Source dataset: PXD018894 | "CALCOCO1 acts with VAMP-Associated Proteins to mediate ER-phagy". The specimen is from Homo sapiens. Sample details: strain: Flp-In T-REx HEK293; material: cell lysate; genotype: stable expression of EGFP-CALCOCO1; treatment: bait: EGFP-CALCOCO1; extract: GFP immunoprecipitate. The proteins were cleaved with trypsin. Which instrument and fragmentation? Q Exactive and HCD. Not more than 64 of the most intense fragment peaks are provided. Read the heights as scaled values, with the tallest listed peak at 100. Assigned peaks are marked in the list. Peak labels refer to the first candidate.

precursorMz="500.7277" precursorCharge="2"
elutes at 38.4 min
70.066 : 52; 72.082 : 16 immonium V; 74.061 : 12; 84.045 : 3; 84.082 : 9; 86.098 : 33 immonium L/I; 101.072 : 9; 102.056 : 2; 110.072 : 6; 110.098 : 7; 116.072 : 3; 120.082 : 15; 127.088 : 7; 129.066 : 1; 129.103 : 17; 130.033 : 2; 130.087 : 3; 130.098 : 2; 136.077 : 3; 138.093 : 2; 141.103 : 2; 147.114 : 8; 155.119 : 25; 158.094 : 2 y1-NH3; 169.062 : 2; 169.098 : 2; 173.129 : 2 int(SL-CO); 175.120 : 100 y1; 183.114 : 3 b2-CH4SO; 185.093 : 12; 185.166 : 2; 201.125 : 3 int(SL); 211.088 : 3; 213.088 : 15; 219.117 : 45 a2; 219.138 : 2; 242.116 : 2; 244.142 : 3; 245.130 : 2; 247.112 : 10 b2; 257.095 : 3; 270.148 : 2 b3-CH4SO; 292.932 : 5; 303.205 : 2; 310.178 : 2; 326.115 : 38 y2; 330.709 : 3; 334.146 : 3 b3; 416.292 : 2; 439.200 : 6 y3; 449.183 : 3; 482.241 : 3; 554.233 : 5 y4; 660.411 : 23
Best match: M[Oxidation]VSLDIC[Trioxidation]R
Reliability: 0.90
Chemical formula: C38H69N11O16S2
Bonds covered: 6 of 7
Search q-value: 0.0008
Protein match: Probable ATP-dependent RNA helicase DDX41 (DDX41, Q9UJV9)
Position in protein: 332-339
Organism: Homo sapiens
Stretches of unproven order: M1-V2